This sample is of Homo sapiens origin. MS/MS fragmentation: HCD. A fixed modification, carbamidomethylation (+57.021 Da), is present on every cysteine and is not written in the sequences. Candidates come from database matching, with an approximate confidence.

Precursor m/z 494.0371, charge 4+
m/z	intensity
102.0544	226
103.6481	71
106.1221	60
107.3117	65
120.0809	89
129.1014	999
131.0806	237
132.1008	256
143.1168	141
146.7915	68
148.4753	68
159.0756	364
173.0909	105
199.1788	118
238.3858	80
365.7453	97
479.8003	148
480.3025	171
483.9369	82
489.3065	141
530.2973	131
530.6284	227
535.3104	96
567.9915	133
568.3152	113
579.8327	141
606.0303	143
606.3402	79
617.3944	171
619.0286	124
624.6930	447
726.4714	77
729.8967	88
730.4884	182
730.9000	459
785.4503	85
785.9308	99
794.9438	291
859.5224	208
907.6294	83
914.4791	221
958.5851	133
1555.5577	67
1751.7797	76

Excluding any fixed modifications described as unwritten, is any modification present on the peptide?
No, none.

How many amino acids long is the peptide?
Length: 20 residues.

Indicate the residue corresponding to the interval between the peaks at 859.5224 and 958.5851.
Subtraction gives 99.0627, which matches the residue mass of valine (V) (99.0684).

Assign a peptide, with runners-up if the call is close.
TGLIKGSGTAEVELKKGATL (0.99)

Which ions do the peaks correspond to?
102.0544 immonium E; 131.0806 a2+; 132.1008 y1+; 159.0756 b2+; 173.0909 int. TA; 365.7453 y7++; 479.8003 y9++; 480.3025 y9++ 13C; 489.3065 y5+; 530.2973 y16+++; 530.6284 y16+++ 13C; 535.3104 y10-H2O++; 567.9915 y17+++; 579.8327 y11++; 617.3944 y6+; 624.6930 y19+++; 730.4884 y7+; 730.9000 y15++; 785.9308 y16-H2O++; 794.9438 y16++; 859.5224 y8+; 958.5851 y9+